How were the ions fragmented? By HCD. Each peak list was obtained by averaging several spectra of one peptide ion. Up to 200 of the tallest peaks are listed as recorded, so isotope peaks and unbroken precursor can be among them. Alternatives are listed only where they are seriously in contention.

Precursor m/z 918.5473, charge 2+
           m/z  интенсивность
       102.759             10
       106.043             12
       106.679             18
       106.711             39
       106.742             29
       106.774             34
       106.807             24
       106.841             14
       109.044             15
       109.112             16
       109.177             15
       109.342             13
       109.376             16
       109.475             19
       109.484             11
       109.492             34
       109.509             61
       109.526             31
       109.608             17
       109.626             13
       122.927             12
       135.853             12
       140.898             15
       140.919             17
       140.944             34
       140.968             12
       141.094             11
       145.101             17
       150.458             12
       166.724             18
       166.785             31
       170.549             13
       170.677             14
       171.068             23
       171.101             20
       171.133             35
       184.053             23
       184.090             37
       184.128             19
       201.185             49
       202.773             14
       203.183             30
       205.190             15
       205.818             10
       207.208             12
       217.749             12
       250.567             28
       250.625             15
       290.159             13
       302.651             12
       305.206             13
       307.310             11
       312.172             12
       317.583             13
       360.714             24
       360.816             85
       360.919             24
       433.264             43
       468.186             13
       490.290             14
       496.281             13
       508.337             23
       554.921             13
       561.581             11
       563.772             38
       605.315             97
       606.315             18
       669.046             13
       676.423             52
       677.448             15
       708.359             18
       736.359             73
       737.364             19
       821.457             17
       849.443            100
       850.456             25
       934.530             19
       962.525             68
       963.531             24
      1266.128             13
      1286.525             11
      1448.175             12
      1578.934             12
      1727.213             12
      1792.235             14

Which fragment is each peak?
305.206 whole tag | 433.264 b1 | 490.290 b2 | 508.337 y2 | 605.315 b3 | 606.315 b3+i | 676.423 y4 | 708.359 a4 | 736.359 b4 | 737.364 b4+i | 821.457 a5 | 849.443 b5 | 850.456 b5+i | 934.530 a6 | 962.525 b6 | 963.531 b6+i

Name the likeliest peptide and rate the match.
(itraq8)-QGDMLLVVPAGK(itraq8)
Posterior probability: 99%